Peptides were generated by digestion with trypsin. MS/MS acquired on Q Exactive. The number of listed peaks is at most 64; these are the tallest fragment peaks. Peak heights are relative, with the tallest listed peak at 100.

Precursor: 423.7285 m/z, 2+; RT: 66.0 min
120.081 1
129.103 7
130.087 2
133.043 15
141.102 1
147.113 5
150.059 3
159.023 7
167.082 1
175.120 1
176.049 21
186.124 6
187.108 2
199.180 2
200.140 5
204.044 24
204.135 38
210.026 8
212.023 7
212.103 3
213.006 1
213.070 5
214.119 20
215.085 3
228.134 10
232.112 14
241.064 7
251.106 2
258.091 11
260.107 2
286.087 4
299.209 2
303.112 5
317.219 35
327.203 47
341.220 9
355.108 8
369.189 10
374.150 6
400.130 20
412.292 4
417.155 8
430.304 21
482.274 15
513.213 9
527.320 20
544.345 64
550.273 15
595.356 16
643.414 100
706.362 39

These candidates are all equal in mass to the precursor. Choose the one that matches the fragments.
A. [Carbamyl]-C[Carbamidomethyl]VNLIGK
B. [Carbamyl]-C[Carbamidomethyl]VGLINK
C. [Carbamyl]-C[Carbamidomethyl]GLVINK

A
In terms of matched b and y ions, the counts are 9 for A, 5 for B and 4 for C.

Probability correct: 90%
Explained peaks: [(129.103, "y1-H2O"), (130.087, "y1-NH3"), (133.043, "C(cam) immonium"), (147.113, "y1"), (176.049, "a1"), (186.124, "y2-H2O"), (187.108, "y2-NH3"), (200.140, "int. NL-CO"), (204.044, "b1"), (204.135, "y2"), (214.119, "int. VN"), (228.134, "int. NL"), (299.209, "y3-H2O"), (303.112, "b2"), (317.219, "y3"), (327.203, "int. VNL"), (341.220, "int. NLI"), (400.130, "b3-NH3"), (412.292, "y4-H2O"), (417.155, "b3"), (430.304, "y4"), (513.213, "b4-NH3"), (527.320, "y5-NH3"), (544.345, "y5"), (643.414, "y6")]